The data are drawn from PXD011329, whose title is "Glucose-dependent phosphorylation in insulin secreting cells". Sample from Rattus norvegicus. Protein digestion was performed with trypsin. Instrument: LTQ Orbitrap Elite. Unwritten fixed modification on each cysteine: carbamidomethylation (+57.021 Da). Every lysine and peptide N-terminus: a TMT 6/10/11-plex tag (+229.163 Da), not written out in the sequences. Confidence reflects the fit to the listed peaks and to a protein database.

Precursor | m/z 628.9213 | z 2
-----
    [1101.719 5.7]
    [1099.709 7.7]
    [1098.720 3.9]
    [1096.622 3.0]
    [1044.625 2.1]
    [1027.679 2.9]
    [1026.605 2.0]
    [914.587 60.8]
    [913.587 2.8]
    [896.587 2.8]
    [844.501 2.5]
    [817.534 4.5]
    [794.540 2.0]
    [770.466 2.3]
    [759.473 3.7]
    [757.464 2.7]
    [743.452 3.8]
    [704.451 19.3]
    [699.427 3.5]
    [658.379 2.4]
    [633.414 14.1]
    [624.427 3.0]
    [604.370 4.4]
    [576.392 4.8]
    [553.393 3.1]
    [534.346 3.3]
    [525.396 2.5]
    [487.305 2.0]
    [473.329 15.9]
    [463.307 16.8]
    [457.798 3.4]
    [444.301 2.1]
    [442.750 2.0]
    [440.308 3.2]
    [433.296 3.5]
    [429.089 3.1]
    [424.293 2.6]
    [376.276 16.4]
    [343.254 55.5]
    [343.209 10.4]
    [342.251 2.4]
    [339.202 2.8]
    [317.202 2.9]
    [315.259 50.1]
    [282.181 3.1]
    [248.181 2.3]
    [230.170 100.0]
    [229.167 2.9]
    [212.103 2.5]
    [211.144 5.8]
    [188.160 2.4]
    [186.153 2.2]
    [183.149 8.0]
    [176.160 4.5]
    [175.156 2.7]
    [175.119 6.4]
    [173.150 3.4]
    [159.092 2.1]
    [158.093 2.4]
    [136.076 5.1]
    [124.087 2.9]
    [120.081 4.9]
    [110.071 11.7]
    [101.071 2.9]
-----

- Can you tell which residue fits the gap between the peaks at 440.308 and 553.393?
  A gap of 113.085 fits leucine or isoleucine (L/I), residue mass 113.084.

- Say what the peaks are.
  183.149 = int. PL-CO | 211.144 = int. PL | 230.170 = cleaved tag | 282.181 = int. PLA | 315.259 = a1 | 339.202 = int. PLAG | 343.254 = b1 | 376.276 = y1 | 440.308 = b2 | 457.798 = y7++ | 463.307 = y2 | 525.396 = a3 | 553.393 = b3 | 576.392 = y3 | 624.427 = b4 | 633.414 = y4 | 704.451 = y5 | 794.540 = b6 | 817.534 = y6 | 914.587 = y7

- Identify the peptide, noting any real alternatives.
  IPLAGLSK, 0.99

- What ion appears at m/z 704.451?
  Peak m/z 704.451 -> y5: the last 5 residues (AGLSK), charge 1+.